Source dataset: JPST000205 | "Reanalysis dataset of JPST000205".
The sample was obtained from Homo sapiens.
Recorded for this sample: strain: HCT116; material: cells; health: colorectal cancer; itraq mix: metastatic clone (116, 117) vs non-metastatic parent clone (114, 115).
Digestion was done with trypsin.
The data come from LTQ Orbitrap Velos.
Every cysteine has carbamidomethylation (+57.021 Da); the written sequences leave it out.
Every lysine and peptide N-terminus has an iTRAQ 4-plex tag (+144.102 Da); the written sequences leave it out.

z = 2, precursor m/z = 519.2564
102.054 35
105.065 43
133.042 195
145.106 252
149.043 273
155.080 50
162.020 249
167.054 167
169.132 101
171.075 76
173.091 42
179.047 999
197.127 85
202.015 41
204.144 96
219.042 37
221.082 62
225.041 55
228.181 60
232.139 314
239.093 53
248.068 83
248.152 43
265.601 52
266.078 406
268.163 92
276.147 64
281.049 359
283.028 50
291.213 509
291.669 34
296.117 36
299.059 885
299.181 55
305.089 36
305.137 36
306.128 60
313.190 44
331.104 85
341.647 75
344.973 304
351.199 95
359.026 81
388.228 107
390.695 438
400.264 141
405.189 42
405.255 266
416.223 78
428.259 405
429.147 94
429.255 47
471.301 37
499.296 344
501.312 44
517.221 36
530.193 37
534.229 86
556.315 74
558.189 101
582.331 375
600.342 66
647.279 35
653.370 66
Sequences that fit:
1. SPVATATSC: very high
Modifications: only the fixed ones | Monoisotopic mass: 1036.4981 Da | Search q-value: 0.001 | Observed mass: 1036.498 Da | Residues the ladder does not order: P2-V3, A6-T7
Peak assignments:
179.047,y1 +C
266.078,y2 +S
232.139,b1 +S
428.259,b3 +PV
499.296,b4 +A
600.342,b5 +T
248.068,y2-H2O
582.331,b5-H2O
653.370,b6-H2O
204.144,a1
400.264,a3
471.301,a4
268.163,int(PVA)
133.042,imm(C(cam))
145.106,whole tag